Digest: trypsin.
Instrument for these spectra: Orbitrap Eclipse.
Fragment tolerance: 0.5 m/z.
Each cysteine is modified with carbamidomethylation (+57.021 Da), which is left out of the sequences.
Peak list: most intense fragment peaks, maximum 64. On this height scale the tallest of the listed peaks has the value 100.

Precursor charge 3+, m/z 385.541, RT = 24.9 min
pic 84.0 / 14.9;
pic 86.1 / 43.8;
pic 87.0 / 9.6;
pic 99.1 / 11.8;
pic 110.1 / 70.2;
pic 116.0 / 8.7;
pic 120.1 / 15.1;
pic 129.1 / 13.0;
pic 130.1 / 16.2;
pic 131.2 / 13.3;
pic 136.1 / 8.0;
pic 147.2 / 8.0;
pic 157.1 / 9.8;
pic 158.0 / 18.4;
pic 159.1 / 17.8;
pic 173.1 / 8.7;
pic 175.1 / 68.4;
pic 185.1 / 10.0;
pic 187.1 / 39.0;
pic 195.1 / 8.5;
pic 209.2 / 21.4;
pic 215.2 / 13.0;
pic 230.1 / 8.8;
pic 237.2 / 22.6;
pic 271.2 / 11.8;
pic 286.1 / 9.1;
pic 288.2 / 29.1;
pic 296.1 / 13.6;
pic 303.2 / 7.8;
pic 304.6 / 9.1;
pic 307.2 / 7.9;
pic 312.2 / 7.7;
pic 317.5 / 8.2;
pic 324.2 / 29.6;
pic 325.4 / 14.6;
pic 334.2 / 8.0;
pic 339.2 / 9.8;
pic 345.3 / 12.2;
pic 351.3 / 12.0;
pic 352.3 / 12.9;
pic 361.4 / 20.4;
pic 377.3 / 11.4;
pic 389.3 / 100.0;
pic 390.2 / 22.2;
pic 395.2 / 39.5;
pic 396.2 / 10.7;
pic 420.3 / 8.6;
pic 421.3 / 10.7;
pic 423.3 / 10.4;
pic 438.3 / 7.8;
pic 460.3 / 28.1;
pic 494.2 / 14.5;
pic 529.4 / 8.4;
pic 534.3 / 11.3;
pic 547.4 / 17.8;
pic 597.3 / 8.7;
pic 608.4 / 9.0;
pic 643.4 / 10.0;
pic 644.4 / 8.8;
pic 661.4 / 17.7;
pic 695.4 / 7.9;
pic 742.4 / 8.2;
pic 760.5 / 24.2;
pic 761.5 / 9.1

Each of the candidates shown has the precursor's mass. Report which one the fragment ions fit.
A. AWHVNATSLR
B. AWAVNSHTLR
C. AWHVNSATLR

The answer is C, AWHVNSATLR. Matched b and y ions stand at 10 for A, 5 for B and 13 for C.

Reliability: very high
Matched peaks: y1 (175.1) | y2 (288.2) | y3 (389.3) | y4 (460.3) | y5 (547.4) | y6 (661.4) | y7 (760.5) | b3 (395.2) | b4 (494.2) | b5 (608.4) | b5^2 (304.6) | b6 (695.4) | y1-18 (157.1) | y2-17 (271.2) | b3-18 (377.3) | imm L/I (86.1) | imm H (110.1) | y3 M+1 (390.2) | b3 M+1 (396.2) | y7 M+1 (761.5)